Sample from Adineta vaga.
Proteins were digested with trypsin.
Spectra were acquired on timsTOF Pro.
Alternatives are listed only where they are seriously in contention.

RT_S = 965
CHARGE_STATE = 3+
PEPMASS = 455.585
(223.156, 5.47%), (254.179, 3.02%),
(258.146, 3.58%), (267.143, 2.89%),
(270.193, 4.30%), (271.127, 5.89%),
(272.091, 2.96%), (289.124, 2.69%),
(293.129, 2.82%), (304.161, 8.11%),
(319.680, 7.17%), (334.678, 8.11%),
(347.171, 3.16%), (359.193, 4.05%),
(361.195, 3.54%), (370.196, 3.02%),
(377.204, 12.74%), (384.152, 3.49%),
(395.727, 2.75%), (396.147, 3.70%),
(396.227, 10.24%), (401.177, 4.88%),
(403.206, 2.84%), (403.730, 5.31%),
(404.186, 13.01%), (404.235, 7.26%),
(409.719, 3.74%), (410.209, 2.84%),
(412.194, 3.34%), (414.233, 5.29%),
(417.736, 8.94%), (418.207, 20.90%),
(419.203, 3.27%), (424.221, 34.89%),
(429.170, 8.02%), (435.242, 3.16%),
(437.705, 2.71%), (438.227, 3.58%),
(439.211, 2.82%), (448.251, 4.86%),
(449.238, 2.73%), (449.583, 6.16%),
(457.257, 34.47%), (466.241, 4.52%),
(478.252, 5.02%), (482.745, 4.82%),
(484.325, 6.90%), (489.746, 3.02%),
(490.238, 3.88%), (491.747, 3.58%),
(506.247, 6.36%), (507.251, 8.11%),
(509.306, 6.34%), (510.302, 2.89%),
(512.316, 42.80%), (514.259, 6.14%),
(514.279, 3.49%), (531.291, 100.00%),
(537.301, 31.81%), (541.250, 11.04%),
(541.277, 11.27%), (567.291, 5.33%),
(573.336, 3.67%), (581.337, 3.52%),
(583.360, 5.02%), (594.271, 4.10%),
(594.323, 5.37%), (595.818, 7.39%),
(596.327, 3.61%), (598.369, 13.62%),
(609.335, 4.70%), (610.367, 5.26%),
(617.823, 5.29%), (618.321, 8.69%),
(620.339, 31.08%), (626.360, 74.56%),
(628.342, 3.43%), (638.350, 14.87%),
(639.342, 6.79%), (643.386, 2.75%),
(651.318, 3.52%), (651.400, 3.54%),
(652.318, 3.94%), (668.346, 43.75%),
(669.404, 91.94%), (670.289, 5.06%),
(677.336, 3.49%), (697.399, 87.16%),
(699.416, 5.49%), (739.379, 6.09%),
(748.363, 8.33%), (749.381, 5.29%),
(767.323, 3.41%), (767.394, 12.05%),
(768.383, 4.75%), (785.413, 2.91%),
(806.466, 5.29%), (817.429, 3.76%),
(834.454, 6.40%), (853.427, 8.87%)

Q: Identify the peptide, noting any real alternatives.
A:
  IRLENAHLNER [near certain, 99%]

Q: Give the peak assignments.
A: 270.193 (b2+); 304.161 (y2+); 334.678 (y5++); 361.195 (y6-H2O++); 370.196 (y6++); 401.177 (y3-NH3+); 417.736 (b7++); 418.207 (y3+); 449.583 (precursor-H2O+++); 484.325 (a4+); 491.747 (y8++); 512.316 (b4+); 514.259 (y4-NH3+); 531.291 (y4+); 595.818 (b10++); 598.369 (a5+); 609.335 (b5-NH3+); 617.823 (y10-NH3++); 626.360 (b5+); 651.318 (y5-NH3+); 668.346 (y5+); 669.404 (a6+); 697.399 (b6+); 739.379 (y6+); 806.466 (a7+); 817.429 (b7-NH3+); 834.454 (b7+); 853.427 (y7+)

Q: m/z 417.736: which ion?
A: m/z 417.736 corresponds to b7++, i.e. the first 7 residues (IRLENAH), charge 2+.

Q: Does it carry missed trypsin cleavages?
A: Missed after R2; count 1.